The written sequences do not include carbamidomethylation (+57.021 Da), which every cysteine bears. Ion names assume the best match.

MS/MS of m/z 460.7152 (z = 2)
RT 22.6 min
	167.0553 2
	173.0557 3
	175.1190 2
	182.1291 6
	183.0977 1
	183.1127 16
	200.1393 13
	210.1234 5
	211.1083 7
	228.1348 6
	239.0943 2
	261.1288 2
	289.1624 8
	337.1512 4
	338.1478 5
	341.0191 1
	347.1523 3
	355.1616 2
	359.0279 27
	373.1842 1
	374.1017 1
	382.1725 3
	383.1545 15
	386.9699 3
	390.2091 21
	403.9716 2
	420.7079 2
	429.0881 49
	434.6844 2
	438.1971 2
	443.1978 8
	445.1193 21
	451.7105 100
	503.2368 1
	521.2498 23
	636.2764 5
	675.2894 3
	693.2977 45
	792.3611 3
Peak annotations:
| m/z | ion |
|---|---|
| 175.12 | y1 +R |
| 289.16 | y2 +N |
| 390.21 | y3 +T |
| 521.25 | y4 +M |
| 261.13 | y4^2 |
| 636.28 | y5 +D |
| 693.30 | y6 +G |
| 347.15 | y6^2 |
| 792.36 | y7 +V |
| 228.13 | b2 +QV |
| 373.18 | y3-NH3 |
| 503.24 | y4-H2O |
| 675.29 | y6-H2O |
| 338.15 | y6-H2O^2 |
| 210.12 | b2-H2O |
| 211.11 | b2-NH3 |
| 382.17 | b4-H2O |
| 383.15 | b4-NH3 |
| 200.14 | a2 |
| 451.71 | precursor-H2O^2 |
| 173.06 | internal GD |
First choice: QVGDMTNR
Match probability: 0.99
PTMs: none
Calculated mass: 919.4182 Da
Precursor mass error: -2.5 ppm
Matched intensity: 64%
Bond coverage: 7 of 7
From protein: Receptor-type tyrosine-protein phosphatase alpha (PTPRA, P18433)
Location: 387-394
Neutral mass: 919.416 Da
Residues whose order the peaks leave open: none

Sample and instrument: Organism(s): Homo sapiens. Precursor fragmentation: HCD.